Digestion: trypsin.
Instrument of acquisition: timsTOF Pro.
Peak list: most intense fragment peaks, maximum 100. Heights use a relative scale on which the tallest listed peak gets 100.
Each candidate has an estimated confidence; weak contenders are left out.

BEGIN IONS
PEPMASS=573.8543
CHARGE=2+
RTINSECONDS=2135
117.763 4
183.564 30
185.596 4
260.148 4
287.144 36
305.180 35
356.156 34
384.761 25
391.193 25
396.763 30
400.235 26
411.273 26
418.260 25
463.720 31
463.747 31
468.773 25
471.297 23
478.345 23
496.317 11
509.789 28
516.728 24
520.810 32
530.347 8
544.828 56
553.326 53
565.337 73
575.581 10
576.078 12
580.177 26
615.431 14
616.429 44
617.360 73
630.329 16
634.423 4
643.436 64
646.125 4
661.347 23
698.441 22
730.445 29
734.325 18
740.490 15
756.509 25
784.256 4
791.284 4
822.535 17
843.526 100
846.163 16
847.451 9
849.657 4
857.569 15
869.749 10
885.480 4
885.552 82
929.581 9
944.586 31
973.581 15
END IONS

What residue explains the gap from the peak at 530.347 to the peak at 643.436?
A gap of 113.089 fits leucine or isoleucine (L/I), residue mass 113.084.

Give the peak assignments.
843.526 y7, 885.552 b7, 565.337 p-NH3 2+, 617.360 y5, 643.436 b5, 730.445 y6, 400.235 b3-NH3, 756.509 b6, 391.193 y3, 615.431 a5, 530.347 b4

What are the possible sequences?
FRLILIESR
Posterior probability: 99%
Lower-ranked matches: n/a